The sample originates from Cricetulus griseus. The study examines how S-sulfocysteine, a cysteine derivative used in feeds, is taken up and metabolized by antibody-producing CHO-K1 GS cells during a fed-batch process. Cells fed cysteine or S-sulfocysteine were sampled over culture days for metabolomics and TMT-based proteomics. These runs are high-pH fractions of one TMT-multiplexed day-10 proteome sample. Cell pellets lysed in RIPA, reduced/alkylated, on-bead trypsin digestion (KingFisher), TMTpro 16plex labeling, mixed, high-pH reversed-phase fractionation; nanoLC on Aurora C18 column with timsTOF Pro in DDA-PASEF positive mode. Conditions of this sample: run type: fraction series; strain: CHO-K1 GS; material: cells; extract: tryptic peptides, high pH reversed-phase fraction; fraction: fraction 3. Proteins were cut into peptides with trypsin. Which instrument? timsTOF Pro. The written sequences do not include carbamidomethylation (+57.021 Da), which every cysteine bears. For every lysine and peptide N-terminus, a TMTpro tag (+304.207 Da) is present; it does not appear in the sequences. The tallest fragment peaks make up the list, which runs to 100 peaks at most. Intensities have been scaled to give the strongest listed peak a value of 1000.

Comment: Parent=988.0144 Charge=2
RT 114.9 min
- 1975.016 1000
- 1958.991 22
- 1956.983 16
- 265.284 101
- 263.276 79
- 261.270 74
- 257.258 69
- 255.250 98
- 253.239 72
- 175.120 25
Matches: {"NLFAQTYGLTGSQDR": 0.60, "other": 0.40}
Neutral mass: 1974.014 Da
Fragment annotation: 175.120 y1, 1975.016 precursor